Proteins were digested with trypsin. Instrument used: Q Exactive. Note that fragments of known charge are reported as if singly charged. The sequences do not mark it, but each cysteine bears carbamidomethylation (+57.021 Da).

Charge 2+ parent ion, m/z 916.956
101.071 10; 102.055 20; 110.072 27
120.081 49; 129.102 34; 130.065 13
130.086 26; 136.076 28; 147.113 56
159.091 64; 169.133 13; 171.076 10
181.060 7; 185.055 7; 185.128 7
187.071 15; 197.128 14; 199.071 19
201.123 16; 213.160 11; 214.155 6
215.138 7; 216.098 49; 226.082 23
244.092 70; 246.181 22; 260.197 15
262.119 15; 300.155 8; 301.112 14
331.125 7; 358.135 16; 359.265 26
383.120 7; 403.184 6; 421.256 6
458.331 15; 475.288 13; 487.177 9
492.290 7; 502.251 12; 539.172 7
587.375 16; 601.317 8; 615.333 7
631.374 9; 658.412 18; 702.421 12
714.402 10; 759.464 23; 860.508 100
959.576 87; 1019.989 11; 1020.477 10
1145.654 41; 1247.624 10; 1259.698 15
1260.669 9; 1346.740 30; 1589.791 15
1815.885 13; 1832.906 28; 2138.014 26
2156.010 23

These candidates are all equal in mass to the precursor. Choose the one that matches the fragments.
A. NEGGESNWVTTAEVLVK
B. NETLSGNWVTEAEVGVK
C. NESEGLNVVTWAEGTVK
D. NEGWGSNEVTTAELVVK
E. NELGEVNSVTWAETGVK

Candidate A: NEGGESNWVTTAEVLVK. Per candidate, the matched b and y ions number 16 for A, 4 for B, 5 for C, 12 for D and 4 for E.

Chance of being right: 99%
Peak identities:
y8: 860.508
y9: 959.576
b2: 244.092
imm. W: 159.091
y1: 147.113
a2: 216.098
y10: 1145.654
y1-18: 129.102
y12: 1346.740
parent: 1832.906
y1-17: 130.086
y3: 359.265
b2-18: 226.082
y7: 759.464
y2: 246.181
imm. E: 102.055
y6: 658.412
b4: 358.135
VT internal: 201.123
y5: 587.375
EG internal: 187.071
y4: 458.331
y11: 1259.698
b3: 301.112
VL internal: 213.160
b5: 487.177
AEV internal: 300.155
ESN internal: 331.125
TTAE internal: 403.184